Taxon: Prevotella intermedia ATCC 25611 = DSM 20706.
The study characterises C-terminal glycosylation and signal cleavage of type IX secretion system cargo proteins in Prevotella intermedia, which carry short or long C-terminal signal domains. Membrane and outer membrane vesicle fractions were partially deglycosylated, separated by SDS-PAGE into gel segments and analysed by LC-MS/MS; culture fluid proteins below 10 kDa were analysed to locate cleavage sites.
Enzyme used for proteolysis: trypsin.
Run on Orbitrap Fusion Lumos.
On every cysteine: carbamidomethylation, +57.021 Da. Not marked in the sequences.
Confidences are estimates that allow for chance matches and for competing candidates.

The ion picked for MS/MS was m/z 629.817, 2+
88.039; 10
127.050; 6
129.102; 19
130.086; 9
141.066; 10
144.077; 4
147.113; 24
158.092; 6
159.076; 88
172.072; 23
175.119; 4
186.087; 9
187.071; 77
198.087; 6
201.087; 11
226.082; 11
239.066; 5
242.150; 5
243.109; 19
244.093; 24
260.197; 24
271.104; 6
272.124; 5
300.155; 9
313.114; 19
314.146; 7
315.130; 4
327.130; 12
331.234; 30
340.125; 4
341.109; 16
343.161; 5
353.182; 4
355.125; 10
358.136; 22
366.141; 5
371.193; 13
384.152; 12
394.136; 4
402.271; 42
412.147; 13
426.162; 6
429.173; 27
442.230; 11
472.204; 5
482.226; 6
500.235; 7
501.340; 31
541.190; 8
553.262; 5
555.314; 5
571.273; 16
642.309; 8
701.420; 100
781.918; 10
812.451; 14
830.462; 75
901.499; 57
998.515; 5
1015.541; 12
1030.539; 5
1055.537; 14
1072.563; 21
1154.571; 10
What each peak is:
y7 701.420
a2 159.076
b2 187.071
y8 830.462
y9 901.499
y4 402.271
y5 501.340
y3 331.234
b5 429.173
y2 260.197
b3 244.093
y1 147.113
int GN 172.072
b4 358.136
y11 1072.563
int AGN 243.109
y1-H2O 129.102
b4-NH3 341.109
y11-NH3 1055.537
y8-H2O 812.451
b5-NH3 412.147
int AEVA 371.193
y10 1015.541
b3-H2O 226.082
int AE 201.087
a1 88.039
int NA 186.087
y1-NH3 130.086
int AEV 300.155
b6-NH3 541.190
int AGNA 314.146
int NA-CO 158.092
int VAA 242.150
int AEA 272.124
y10-NH3 998.515
b4-H2O 340.125
int NAE 315.130
int GN-CO 144.077
Peptide call: DAGNAEAEVAALK
Posterior probability: 99%
Runners-up: none close
Modified residues: none
Share of listed intensity explained: 82%
Backbone bonds with an ion: 10 of 12
Observed mass: 1257.619 Da